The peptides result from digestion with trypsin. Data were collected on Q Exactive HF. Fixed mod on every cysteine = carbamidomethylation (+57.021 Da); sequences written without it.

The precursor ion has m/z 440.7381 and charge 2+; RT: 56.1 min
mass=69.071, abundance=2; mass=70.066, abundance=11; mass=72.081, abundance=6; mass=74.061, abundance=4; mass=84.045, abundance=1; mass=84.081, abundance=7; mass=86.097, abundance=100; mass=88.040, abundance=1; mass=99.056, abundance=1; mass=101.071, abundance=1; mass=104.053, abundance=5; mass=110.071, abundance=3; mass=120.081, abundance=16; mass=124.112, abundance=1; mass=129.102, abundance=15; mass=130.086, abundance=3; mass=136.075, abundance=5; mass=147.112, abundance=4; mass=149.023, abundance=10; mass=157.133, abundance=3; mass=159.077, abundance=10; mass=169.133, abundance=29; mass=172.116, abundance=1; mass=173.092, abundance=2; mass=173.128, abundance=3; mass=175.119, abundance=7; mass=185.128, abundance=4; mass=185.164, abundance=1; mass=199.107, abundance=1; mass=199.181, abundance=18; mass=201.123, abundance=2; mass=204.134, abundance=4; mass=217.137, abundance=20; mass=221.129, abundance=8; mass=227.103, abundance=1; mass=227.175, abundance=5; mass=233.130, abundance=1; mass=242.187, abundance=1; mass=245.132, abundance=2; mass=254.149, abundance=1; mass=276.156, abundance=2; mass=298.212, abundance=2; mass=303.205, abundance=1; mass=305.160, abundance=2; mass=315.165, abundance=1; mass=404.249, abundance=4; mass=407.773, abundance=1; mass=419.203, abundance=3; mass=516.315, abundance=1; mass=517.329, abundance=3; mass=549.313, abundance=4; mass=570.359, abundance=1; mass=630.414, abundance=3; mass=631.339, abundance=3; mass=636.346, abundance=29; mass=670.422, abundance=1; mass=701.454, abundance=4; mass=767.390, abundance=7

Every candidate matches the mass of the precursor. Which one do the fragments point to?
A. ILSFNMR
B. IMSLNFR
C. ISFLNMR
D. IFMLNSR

IMSLNFR, listed as B. Count the b and y ions that match: 3 for A, 5 for B, 3 for C and 2 for D.

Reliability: probable
Assignments: 86.097: imm(L/I) | 636.346: y5+ | 217.137: a2+ | 120.081: imm(F) | 767.390: y6+ | 175.119: y1+ | 104.053: imm(M) | 549.313: y4+ | 173.128: int. SL-CO | 419.203: y3-NH3+ | 245.132: b2+ | 305.160: y2-NH3+ | 201.123: int. SL | 315.165: int. SLN